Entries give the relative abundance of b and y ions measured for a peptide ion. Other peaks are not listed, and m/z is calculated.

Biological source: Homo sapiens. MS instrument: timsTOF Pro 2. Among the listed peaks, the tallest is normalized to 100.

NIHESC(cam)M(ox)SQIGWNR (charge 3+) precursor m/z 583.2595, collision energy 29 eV
289.162 44 y2
371.153 26 b6^2
444.671 56 b7^2
475.241 33 y3
494.236 60 b4
532.263 93 y4
581.268 54 b5
608.758 72 b10^2
645.347 100 y5
741.298 46 b6
773.405 63 y6
860.437 23 y7
888.334 25 b7
975.366 46 b8
1103.424 68 b9
1273.530 13 b11

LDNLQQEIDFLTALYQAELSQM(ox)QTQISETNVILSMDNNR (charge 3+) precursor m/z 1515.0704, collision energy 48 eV
518.232 100 y4
584.304 67 b5
736.304 59 y6
849.388 19 y7
962.472 19 y8
1069.516 19 b9
1216.584 20 b10
1219.586 24 y21^2
1284.107 83 y22^2

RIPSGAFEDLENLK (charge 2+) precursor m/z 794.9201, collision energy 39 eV
260.197 20 y2
270.192 9 b2
374.240 21 y3
454.277 9 b4
503.282 9 y4
511.299 10 b5
582.336 25 b6
616.366 33 y5
729.404 100 b7
858.447 47 b8
860.436 9 y7
973.474 11 b9
1086.558 48 b10
1215.600 46 b11
1319.648 22 y12
1329.643 23 b12
1442.727 22 b13

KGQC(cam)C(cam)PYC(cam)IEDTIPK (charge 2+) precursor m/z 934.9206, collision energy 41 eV
147.113 81 y1
244.166 100 y2
458.297 33 y4
573.324 29 y5
702.367 18 y6
894.360 63 b7
1296.517 17 b10
1395.628 82 y11
1625.676 42 b13

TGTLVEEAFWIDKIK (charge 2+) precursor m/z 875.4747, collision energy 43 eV
260.124 21 b3
260.197 36 y2
373.208 100 b4
388.292 35 y3
472.277 35 b5
503.319 38 y4
601.319 14 b6
616.403 59 y5
730.362 43 b7
801.399 29 b8
802.482 15 y6
948.467 13 b9
949.551 34 y7
1020.588 33 y8
1134.547 7 b10
1149.630 7 y9
1247.631 13 b11
1278.673 40 y10
1362.658 25 b12
1377.741 36 y11
1490.753 16 b13
1490.825 21 y12
1591.873 7 y13
1603.837 15 b14

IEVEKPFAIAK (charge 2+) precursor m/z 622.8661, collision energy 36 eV
218.150 14 y2
243.134 52 b2
331.234 21 y3
342.202 25 b3
402.271 35 y4
471.245 9 b4
549.340 46 y5
599.340 9 b5
646.392 100 y6
774.487 46 y7
843.461 8 b7
903.530 63 y8
914.498 27 b8
1002.598 30 y9
1027.582 8 b9
1098.619 13 b10
1131.641 18 y10